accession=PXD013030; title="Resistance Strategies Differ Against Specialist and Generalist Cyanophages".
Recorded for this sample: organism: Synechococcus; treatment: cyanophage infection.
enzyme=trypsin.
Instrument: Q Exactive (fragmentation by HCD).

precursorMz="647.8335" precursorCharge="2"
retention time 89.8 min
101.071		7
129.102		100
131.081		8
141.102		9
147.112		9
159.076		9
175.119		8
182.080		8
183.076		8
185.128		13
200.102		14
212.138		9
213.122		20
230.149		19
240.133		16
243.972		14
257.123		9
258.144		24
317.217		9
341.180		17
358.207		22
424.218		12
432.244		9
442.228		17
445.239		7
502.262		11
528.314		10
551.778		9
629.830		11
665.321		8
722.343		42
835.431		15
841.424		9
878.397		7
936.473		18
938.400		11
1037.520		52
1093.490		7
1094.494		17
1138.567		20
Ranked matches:
1. [Carbamidomethyl]-VTTTIGYGSPNK (good)
Modifications: carbamidomethylation on the N-terminus; Elemental formula: C56H91N15O20; Bond coverage: 10 of 11; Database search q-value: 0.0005; Neutral mass: 1293.652 Da
Peak assignments:
m/z 129.102: a1
m/z 147.112: y1
m/z 230.149: a2
m/z 240.133: b2-H2O
m/z 258.144: b2
m/z 341.180: b3-H2O
m/z 358.207: y3
m/z 442.228: b4-H2O
m/z 445.239: y4
m/z 502.262: y5
m/z 665.321: y6
m/z 722.343: y7
m/z 835.431: y8
m/z 936.473: y9
m/z 1037.520: y10
m/z 1138.567: y11